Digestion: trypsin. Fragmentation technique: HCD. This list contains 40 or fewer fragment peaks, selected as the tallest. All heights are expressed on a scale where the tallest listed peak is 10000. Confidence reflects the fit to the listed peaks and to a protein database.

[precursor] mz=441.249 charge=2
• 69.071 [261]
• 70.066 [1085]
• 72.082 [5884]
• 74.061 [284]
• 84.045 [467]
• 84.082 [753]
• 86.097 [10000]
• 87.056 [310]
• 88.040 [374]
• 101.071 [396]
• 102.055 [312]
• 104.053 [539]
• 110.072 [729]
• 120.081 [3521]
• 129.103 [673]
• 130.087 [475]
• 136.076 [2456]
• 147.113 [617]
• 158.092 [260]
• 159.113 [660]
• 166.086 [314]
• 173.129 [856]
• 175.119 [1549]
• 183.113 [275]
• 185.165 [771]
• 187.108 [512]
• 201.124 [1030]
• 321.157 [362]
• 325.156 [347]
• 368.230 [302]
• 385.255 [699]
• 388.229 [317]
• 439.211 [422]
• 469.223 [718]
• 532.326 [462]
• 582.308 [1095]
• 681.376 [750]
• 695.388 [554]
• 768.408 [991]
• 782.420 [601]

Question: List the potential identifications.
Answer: LSVLMYR, probability 0.95

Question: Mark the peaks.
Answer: imm(V) (72.082); imm(L/I) (86.097); imm(M) (104.053); imm(Y) (136.076); y1-NH3 (158.092); a2 (173.129); y1 (175.119); b2-H2O (183.113); b2 (201.124); y2-NH3 (321.157); y3 (469.223); y4 (582.308); y5 (681.376); y6 (768.408)
Looks chimeric with: VSYFPIR [z=2] - b2 (187.108); y3 (385.255); y4 (532.326); y5 (695.388); y6 (782.420)